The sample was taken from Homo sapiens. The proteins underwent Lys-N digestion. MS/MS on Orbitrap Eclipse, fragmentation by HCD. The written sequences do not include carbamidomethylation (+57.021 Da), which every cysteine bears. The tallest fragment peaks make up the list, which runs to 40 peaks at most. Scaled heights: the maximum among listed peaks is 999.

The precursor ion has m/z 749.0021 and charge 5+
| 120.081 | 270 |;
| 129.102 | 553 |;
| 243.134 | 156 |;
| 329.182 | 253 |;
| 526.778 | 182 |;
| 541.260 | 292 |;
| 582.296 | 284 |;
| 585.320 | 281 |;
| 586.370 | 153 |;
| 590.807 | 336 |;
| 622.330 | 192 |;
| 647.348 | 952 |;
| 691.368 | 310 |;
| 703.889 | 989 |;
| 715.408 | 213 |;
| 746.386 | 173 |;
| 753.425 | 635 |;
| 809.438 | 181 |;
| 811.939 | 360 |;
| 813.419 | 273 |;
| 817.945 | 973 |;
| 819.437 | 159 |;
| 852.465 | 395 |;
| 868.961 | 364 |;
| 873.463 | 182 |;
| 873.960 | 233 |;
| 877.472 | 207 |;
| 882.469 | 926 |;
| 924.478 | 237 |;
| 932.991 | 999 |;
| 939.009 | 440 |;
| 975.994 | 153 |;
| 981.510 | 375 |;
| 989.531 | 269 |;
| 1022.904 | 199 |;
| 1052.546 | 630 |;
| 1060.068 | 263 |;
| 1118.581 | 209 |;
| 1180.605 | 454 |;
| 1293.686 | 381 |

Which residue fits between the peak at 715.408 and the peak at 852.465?
The interval measures 137.057 and matches histidine (H), residue mass 137.059.

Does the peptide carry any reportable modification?
None.

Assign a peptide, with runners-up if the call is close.
#1 KAEPDVKKLEDQLQGGQLEEVILQAEHELNLAR: 0.99

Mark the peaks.
932.991,b17++
703.889,y12++
817.945,y14++
647.348,y11++
882.469,y15++
753.425,y13++
1052.546,y9+
1180.605,y10+
939.009,y16++
852.465,y7+
1293.686,y11+
981.510,y8+
868.961,b16++
811.939,b14++
590.807,y10++
691.368,b12++
541.260,b5+
582.296,y10-NH3++
989.531,b18++
1060.068,y19++
329.182,b3+
924.478,b17-NH3++
873.960,y15-NH3++
715.408,y6+
1118.581,b20++
622.330,b17+++
526.778,y9++
873.463,y15-H2O++
809.438,y14-NH3++
243.134,int LE
586.370,y5+

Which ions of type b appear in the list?
b3, b5, b12, b14, b16, b17, b18 and b20.